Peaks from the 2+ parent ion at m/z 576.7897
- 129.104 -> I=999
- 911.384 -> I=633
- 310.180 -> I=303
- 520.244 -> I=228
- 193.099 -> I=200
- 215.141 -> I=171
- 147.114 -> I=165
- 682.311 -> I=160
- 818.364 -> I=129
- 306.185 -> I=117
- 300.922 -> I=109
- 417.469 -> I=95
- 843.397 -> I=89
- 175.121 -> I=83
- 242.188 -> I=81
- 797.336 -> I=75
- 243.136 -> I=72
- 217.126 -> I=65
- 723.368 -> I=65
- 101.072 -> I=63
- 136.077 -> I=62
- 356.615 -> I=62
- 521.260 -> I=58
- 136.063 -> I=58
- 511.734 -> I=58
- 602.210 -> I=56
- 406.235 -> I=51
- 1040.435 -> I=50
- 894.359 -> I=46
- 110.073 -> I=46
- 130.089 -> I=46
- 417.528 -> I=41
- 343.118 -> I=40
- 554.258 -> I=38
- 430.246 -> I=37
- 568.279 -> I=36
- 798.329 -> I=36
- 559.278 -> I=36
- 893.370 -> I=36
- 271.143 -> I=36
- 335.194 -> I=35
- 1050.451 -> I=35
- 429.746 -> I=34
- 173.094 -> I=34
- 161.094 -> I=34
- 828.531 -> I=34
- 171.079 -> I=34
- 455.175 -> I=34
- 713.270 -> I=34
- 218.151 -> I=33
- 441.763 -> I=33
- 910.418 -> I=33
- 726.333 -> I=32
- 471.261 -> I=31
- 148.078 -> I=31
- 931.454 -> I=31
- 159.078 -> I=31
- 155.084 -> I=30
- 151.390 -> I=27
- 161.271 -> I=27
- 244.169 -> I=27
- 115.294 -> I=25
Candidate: IKNDGAEDYK (99%)
Modified residues: none
Formula: C49H77N13O19
Calculated mass: 1151.5459 Da
Error: +16.5 ppm
Explained intensity: 55%
Backbone bonds with an ion: 6 of 9
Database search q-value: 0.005
Neutral mass: 1151.565 Da
Peptide ends: one end was not made by the enzyme
Matched peaks:
| m/z | ion |
|---|---|
| 129.104 | y1-18 |
| 911.384 | y8 |
| 310.180 | y2 |
| 520.244 | y9^2 |
| 147.114 | y1 |
| 682.311 | y6 |
| 843.397 | b8 |
| 242.188 | b2 |
| 797.336 | y7 |
| 136.077 | immonium Y |
| 511.734 | y9-17^2 |
| 894.359 | y8-17 |
| 130.089 | y1-17 |
| 568.279 | prec-17^2 |
| 893.370 | y8-18 |
| 471.261 | b4 |

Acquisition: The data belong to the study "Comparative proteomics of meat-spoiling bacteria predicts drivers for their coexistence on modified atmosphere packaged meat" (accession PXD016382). Experimental condition: material: bacterial cells; medium: meat simulation medium; time: exponential growth phase. Enzyme used for proteolysis: trypsin. Precursors were fragmented using HCD; instrument: Q Exactive HF-X.